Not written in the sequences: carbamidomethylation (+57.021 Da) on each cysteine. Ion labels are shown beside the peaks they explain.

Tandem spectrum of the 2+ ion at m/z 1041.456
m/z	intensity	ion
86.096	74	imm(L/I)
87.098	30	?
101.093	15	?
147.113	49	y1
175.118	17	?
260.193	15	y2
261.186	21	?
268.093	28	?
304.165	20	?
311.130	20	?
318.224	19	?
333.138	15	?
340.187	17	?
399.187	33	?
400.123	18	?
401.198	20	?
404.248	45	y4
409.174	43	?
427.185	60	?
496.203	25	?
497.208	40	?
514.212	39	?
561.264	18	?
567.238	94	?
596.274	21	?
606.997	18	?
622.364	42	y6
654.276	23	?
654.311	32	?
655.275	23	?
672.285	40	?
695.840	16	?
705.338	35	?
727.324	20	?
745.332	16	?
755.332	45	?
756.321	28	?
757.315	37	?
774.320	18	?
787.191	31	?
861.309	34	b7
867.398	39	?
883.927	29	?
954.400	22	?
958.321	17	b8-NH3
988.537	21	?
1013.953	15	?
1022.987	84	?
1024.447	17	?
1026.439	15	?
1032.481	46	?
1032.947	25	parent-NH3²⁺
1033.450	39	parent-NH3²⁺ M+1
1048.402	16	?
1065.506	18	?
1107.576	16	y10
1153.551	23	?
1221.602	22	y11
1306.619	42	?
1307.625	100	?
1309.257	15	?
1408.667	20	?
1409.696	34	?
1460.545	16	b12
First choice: GEEQCQENQELDFASGLK [90%]
PTMs: only the fixed ones
Explained intensity: 20%
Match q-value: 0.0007
Protein: A-kinase anchoring protein 4 (AKAP4, F6Y5Z4)
Protein positions: 665-682
Neutral mass: 2080.897 Da

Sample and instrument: The sample derives from Equus caballus. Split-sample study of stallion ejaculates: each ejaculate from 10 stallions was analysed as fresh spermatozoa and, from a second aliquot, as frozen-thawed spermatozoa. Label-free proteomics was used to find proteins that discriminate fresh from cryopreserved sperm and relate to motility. Conditions of this sample: material: spermatozoa; method: reversed-phase UHPLC, positive ESI, Q-TOF, auto MS/MS, label-free. The sample was digested using trypsin. The spectra were recorded with CID fragmentation.